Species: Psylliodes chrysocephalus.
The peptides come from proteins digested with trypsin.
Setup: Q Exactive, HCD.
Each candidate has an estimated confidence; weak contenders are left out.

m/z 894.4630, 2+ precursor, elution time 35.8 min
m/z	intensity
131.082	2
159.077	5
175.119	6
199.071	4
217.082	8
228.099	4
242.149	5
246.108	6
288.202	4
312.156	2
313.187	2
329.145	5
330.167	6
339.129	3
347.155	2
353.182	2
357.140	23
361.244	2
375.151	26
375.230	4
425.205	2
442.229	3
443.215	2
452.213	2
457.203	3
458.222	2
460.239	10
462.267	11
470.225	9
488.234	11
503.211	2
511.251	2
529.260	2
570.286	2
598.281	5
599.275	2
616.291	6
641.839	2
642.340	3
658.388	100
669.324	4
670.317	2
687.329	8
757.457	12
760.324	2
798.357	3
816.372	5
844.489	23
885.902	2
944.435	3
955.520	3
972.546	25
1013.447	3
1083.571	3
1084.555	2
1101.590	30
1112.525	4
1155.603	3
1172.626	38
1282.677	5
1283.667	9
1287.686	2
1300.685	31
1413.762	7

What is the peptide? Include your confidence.
SASEIQAEQSVPVSSLR
Match probability: 0.99

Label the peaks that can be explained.
658.388 y6 | 1172.626 y11 | 1300.685 y12 | 1101.590 y10 | 375.151 b4 | 972.546 y9 | 844.489 y8 | 357.140 b4-H2O | 757.457 y7 | 488.234 b5 | 462.267 y4 | 460.239 a5 | 470.225 b5-H2O | 1283.667 y12-NH3 | 217.082 internal SE | 687.329 b7 | 1413.762 y13 | 330.167 internal SEI | 175.119 y1 | 246.108 b3 | 616.291 b6 | 242.149 internal IQ | 329.145 internal QAE | 159.077 b2 | 816.372 b8 | 598.281 b6-H2O | 1282.677 y12-H2O | 1112.525 b11-H2O | 288.202 y2 | 375.230 y3 | 228.099 b3-H2O | 669.324 b7-H2O | 199.071 internal SE-H2O | 457.203 internal QAEQ | 955.520 y9-NH3 | 1155.603 y11-NH3 | 442.229 internal EIQA | 1013.447 b10-H2O | 642.340 y12-H2O²⁺ isotope | 944.435 b9 | 798.357 b8-H2O | 1083.571 y10-H2O | 347.155 a4 | 131.082 a2 | 641.839 y12-H2O²⁺ | 1084.555 y10-NH3 | 312.156 internal SEI-H2O | 458.222 internal SEIQ | 313.187 internal IQA

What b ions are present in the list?
b2, b3, b4, b5, b6, b7, b8 and b9.